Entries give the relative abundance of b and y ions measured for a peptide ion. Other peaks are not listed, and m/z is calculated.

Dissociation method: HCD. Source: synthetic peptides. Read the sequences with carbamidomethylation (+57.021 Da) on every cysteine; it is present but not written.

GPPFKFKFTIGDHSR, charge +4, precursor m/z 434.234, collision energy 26
    155.081 = 12 b2
    200.109 = 2 y3++
    262.151 = 2 y2
    286.133 = 2 y5++
    342.675 = 3 y6++
    393.199 = 3 y7++
    399.210 = 4 y3
    445.908 = 1 b12+++
    466.733 = 3 y8++
    494.933 = 6 y12+++
    514.237 = 1 y4
    527.284 = 100 y13+++
    530.780 = 2 y9++
    571.258 = 10 y5
    604.315 = 4 y10++
    668.362 = 9 y11++
    684.342 = 3 y6
    741.896 = 5 y12++
    785.390 = 2 y7
    932.458 = 1 y8

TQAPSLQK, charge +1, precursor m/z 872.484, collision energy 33
    147.113 = 2 y1
    230.114 = 21 b2
    275.171 = 12 y2
    301.151 = 18 b3
    388.255 = 15 y3
    475.287 = 8 y4
    572.340 = 100 y5
    598.320 = 6 b6
    643.377 = 39 y6
    726.378 = 5 b7

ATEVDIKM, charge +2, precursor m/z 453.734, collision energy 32
    150.058 = 15 y1
    173.092 = 100 b2
    278.153 = 88 y2
    302.135 = 27 b3
    391.237 = 33 y3
    401.203 = 4 b4
    506.264 = 23 y4
    516.230 = 4 b5
    605.333 = 21 y5
    734.375 = 37 y6

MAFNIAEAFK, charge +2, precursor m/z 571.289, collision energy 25
    147.113 = 8 y1
    203.085 = 65 b2
    294.181 = 8 y2
    350.153 = 16 b3
    365.218 = 11 y3
    464.196 = 11 b4
    470.250 = 23 y8++
    494.261 = 13 y4
    505.769 = 2 y9++
    565.298 = 67 y5
    577.280 = 9 b5
    648.317 = 1 b6
    678.382 = 30 y6
    777.360 = 1 b7
    792.425 = 56 y7
    848.397 = 2 b8
    939.493 = 100 y8
    995.466 = 2 b9
    1010.531 = 44 y9

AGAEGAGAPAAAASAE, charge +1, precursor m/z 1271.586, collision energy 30
    329.146 = 7 b4
    386.167 = 6 b5
    457.204 = 11 b6
    514.226 = 12 b7
    519.241 = 4 y6
    585.263 = 38 b8
    687.331 = 100 y8
    753.353 = 16 b10
    758.368 = 5 y9
    824.390 = 21 b11
    895.427 = 15 b12
    966.464 = 7 b13
    1053.496 = 8 b14

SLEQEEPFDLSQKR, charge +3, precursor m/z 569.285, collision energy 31
    175.119 = 12 y1
    201.123 = 53 b2
    259.656 = 1 y4++
    303.214 = 4 y2
    316.198 = 5 y5++
    330.166 = 8 b3
    373.711 = 4 y6++
    431.272 = 5 y3
    447.246 = 6 y7++
    458.225 = 1 b4
    495.772 = 100 y8++
    518.305 = 20 y4
    560.293 = 18 y9++
    587.267 = 2 b5
    624.815 = 21 y10++
    631.389 = 22 y5
    688.844 = 16 y11++
    746.416 = 19 y6
    753.365 = 42 y12++
    893.484 = 9 y7
    990.537 = 61 y8
    1119.579 = 9 y9
    1248.622 = 7 y10

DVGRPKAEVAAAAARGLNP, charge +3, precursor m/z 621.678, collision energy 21
    116.071 = 22 y1
    215.103 = 3 b2
    230.114 = 12 y2
    400.219 = 2 y4
    427.230 = 1 b8++
    428.225 = 2 b4
    476.764 = 10 b9++
    512.283 = 16 b10++
    547.801 = 21 b11++
    556.320 = 3 y5
    583.320 = 100 b12++
    618.838 = 19 b13++
    627.357 = 12 y6
    654.357 = 4 b14++
    698.394 = 13 y7
    732.408 = 8 b15++
    769.432 = 16 y8
    817.460 = 39 b17++
    840.469 = 10 y9
    874.482 = 66 b18++
    911.506 = 7 y10

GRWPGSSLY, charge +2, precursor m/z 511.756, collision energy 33
    182.081 = 84 y1
    214.130 = 10 b2
    277.645 = 1 b5++
    295.165 = 14 y2
    321.161 = 2 b6++
    364.677 = 8 b7++
    400.209 = 9 b3
    421.219 = 4 b8++
    497.262 = 1 b4
    554.283 = 9 b5
    623.304 = 11 y6
    641.315 = 14 b6
    728.347 = 100 b7
    841.432 = 59 b8

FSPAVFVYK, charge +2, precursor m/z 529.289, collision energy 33
    147.113 = 11 y1
    235.108 = 17 b2
    310.176 = 21 y2
    409.245 = 11 y3
    412.239 = 100 y7++
    455.755 = 3 y8++
    502.266 = 2 b5
    556.313 = 22 y4
    655.381 = 28 y5
    726.419 = 38 y6
    823.471 = 43 y7
    910.503 = 6 y8

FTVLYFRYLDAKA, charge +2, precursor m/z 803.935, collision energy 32
    218.150 = 62 y2
    249.123 = 76 b2
    289.187 = 65 y3
    348.192 = 30 b3
    404.214 = 18 y4
    461.276 = 10 b4
    630.343 = 7 y10++
    679.877 = 12 y11++
    695.364 = 7 b11++
    730.401 = 4 y12++
    836.462 = 8 y7
    927.509 = 16 b7
    983.531 = 35 y8
    1090.572 = 10 b8
    1146.594 = 67 y9
    1203.656 = 15 b9
    1259.678 = 53 y10
    1318.683 = 100 b10
    1358.747 = 26 y11
    1389.720 = 30 b11

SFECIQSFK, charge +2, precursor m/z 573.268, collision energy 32
    147.113 = 14 y1
    235.108 = 41 b2
    294.181 = 9 y2
    364.150 = 8 b3
    381.213 = 32 y3
    509.272 = 27 y4
    524.181 = 2 b4
    529.752 = 2 y8++
    622.356 = 27 y5
    782.387 = 59 y6
    911.429 = 100 y7
    1058.498 = 1 y8

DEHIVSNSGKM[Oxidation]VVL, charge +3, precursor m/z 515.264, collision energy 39
    132.102 = 54 y1
    231.170 = 6 y2
    245.077 = 5 b2
    375.215 = 2 y7++
    382.136 = 100 b3
    432.236 = 4 y8++
    495.220 = 53 b4
    534.259 = 2 b10++
    594.288 = 28 b5
    607.777 = 7 b11++
    681.320 = 7 b6
    795.363 = 3 b7
    882.395 = 4 b8
    939.417 = 5 b9
    1067.512 = 13 b10